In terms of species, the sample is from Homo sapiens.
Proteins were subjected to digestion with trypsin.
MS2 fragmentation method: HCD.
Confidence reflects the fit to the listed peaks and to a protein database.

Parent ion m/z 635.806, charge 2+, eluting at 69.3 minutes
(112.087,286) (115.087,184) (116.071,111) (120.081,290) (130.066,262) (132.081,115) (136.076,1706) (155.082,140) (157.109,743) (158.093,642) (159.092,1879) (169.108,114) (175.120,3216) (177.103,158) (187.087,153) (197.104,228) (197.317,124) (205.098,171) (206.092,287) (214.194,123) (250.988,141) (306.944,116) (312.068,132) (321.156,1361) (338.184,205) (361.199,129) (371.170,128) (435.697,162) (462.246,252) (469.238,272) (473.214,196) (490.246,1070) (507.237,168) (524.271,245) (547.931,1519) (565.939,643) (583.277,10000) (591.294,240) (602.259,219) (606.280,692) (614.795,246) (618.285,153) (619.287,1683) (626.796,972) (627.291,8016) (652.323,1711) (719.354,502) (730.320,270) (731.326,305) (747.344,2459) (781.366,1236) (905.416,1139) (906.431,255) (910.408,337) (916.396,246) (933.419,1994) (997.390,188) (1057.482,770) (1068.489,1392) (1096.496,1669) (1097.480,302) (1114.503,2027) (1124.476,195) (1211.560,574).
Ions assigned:
ion	m/z
y1+	175.12
y2+	338.18
y3+	524.27
y4+	652.32
y5+	781.37
y6+	910.41
y7+	1057.48
y8+	1114.50
b3+	361.20
b4+	490.25
b5+	619.29
b6+	747.34
b7+	933.42
b8+	1096.50
y1-H2O+	157.11
y1-NH3+	158.09
y2-NH3+	321.16
y3-NH3+	507.24
y8-NH3+	1097.48
b2-NH3+	197.10
b4-NH3+	473.21
b5-NH3+	602.26
b6-NH3+	730.32
b7-NH3+	916.40
a4+	462.25
a5+	591.29
a6+	719.35
a8+	1068.49
precursor-H2O++	626.80
precursor-NH3++	627.29
GF-CO internal	177.10
GF internal	205.10
Imm-R-NH3	112.09
Imm-F	120.08
Imm-Y	136.08
Imm-W	159.09
Putative IDs:
- RGFEEQWYR (99%)
Modified residues: none
Calculated monoisotopic mass: 1269.5891 Da
Bond coverage: 8 of 8
From protein: Beta-glucuronidase (GUSB, P08236)
Position in protein: 57-65
Protein's organism: Homo sapiens
Observed mass: 1269.597 Da
Order taken from the database: none